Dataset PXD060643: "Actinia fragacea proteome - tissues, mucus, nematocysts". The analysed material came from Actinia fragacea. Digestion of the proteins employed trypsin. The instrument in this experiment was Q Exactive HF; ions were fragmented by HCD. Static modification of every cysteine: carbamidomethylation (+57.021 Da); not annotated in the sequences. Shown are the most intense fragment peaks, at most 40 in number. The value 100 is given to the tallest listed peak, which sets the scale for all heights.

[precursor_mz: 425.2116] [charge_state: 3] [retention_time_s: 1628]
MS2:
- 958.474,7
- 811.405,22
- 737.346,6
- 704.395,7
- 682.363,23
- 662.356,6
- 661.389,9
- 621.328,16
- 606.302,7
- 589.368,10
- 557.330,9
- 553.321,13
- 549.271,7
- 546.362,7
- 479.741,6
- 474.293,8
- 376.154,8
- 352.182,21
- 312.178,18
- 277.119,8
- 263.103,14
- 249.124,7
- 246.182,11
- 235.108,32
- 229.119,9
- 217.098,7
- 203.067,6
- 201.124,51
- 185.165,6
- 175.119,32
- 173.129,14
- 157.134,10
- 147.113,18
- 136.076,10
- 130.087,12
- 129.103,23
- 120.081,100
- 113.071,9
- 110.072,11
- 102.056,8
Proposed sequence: LSDFEEQIHR (0.99)
Calculated monoisotopic mass: 1272.6099 Da; Precursor mass error: +2.4 ppm; Explained intensity: 61%; Bonds covered: 7 of 9; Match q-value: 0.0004
Ion assignments: 102.056 = E immonium, 110.072 = H immonium, 120.081 = F immonium, 173.129 = a2, 175.119 = y1, 201.124 = b2, 203.067 = SD internal, 235.108 = DF-CO internal, 249.124 = FE-CO internal, 263.103 = DF internal, 277.119 = FE internal, 312.178 = y2, 479.741 = y7++, 553.321 = y4, 682.363 = y5, 811.405 = y6, 958.474 = y7